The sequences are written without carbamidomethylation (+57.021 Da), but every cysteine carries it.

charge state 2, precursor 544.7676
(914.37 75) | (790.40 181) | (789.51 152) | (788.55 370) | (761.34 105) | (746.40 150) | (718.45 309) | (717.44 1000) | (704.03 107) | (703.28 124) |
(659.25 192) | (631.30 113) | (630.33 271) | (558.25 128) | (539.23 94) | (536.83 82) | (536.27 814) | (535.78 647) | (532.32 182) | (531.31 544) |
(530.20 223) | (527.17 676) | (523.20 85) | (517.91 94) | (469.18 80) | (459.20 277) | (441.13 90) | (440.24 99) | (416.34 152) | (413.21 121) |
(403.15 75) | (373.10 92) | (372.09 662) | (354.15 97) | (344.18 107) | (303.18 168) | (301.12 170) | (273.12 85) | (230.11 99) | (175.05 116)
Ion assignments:
y1 +R	175.05
y2 +Q	303.18
y3 +L	416.34
y4 +D	531.31
y5 +V	630.33
y6 +S	717.44
y7 +A	788.55
b3 +GGD	230.11
b4 +A	301.12
b5 +A	372.09
b6 +S	459.20
b7 +V	558.25
b10 +DLQ	914.37
b5-H2O	354.15
a4	273.12
a5	344.18
p-H2O²⁺	535.78
b5+i	373.10
y4+i	532.32
y5+i	631.30
y6+i	718.45
y7+i	789.51
Peptide matches: {"GGDAASVDLQR": 0.99}
Modified residues: none; Molecular formula: C43H73N15O18; Monoisotopic mass: 1087.5258 Da; Precursor error: -4.7 ppm; Explained intensity: 63%; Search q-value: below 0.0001; Precursor neutral mass: 1087.521 Da

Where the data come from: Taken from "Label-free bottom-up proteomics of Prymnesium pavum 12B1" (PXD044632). Sample origin: Prymnesium parvum. The sample: strain: 12B1; material: lyophilized cell pellet; extract: tryptic peptides (urea/SDS lysate). Proteolytic enzyme: trypsin. The mass spectrometer used was Orbitrap Fusion, with CID as the fragmentation method. Expect fragment mass errors of up to 0.5 m/z.